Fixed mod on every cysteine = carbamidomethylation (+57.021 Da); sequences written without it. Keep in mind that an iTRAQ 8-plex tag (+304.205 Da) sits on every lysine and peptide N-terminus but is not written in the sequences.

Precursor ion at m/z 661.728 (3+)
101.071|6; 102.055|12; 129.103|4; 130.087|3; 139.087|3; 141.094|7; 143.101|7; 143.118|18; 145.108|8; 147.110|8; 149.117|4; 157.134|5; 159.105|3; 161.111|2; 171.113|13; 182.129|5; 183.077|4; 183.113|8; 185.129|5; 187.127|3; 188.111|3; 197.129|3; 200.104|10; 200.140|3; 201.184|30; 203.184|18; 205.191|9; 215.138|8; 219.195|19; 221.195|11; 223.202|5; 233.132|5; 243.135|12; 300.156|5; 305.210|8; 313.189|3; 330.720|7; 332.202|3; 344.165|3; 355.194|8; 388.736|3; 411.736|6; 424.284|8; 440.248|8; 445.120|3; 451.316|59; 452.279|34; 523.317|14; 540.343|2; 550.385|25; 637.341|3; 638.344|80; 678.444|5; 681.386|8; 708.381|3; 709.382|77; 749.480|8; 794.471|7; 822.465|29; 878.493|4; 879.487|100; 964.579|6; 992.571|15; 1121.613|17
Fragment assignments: [(451.316, "y1"), (550.385, "y2"), (678.444, "y3"), (749.480, "y4"), (452.279, "b1"), (523.317, "b2"), (638.344, "b3"), (709.382, "b4"), (822.465, "b5"), (879.487, "b6"), (992.571, "b7"), (1121.613, "b8"), (424.284, "a1"), (681.386, "a4"), (794.471, "a5"), (964.579, "a7"), (143.118, "int LG-CO"), (157.134, "int AL-CO"), (171.113, "int LG"), (185.129, "int AL"), (200.104, "int AQ"), (215.138, "int LE-CO"), (243.135, "int LE"), (300.156, "int DAL"), (313.189, "int LAQ"), (101.071, "immonium Q"), (102.055, "immonium E"), (305.210, "cleaved tag")]
Top hit: FADALGLELAQVK
Confidence in the match: 0.99
Theoretical neutral mass: 1982.1662 Da
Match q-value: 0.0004
Residues whose order the peaks leave open: none

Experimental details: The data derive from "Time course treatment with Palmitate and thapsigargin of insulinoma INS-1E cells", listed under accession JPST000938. Source species: Rattus rattus. Conditions of this sample: material: INS-1E insulinoma cells; strain: INS-1E. Digestion of the proteins employed trypsin. Spectra from LTQ Orbitrap Velos, fragmentation method HCD.